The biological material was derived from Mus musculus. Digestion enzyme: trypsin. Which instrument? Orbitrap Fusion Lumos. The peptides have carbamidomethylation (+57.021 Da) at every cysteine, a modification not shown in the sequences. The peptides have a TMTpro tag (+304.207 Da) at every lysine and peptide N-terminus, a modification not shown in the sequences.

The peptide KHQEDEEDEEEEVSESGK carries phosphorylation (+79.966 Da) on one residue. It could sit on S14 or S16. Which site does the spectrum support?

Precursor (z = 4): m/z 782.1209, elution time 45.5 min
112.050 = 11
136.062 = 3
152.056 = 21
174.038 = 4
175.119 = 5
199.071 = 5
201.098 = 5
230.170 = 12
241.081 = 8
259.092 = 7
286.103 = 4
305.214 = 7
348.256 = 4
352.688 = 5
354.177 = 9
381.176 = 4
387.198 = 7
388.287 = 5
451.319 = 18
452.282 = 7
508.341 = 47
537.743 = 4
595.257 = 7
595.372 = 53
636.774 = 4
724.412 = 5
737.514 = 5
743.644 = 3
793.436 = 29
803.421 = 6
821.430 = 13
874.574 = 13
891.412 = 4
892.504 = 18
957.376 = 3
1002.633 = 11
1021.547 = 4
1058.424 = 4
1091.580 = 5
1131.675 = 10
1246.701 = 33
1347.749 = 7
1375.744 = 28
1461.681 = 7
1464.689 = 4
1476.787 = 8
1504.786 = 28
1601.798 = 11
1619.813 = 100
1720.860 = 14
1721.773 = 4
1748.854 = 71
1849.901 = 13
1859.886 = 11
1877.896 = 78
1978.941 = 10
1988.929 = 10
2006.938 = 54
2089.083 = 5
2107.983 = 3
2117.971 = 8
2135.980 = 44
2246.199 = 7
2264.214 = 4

Position of the modification: S14. Written out: KHQEDEEDEEEEVS(ph)ESGK. Putting the modification on S14 matches y3 at 595.372 and y4 at 724.412; putting it on S16 does not.

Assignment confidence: secure
Fragment annotation: 1619.813 [b8] | 1877.896 [b10] | 1748.854 [b9] | 2006.938 [b11] | 595.372 [y3] | 508.341 [y2] | 2135.980 [b12] | 1246.701 [b5] | 793.436 [y5-H3PO4] | 1375.744 [b6] | 1504.786 [b7] | 892.504 [y6-H3PO4] | 451.319 [y1] | 1720.860 [a9] | 1849.901 [a10] | 874.574 [b2] | 1601.798 [b8-H2O] | 1859.886 [b10-H2O] | 1002.633 [b3] | 1131.675 [b4] | 1988.929 [b11-H2O] | 1978.941 [a11] | 1476.787 [a7] | 241.081 [int EE-H2O] | 2117.971 [b12-H2O] | 259.092 [int EE] | 1347.749 [a6] | 305.214 [tag ion] | 724.412 [y4] | 737.514 [b1] | 891.412 [y5] | 1021.547 [y7-H3PO4] | 2107.983 [a12]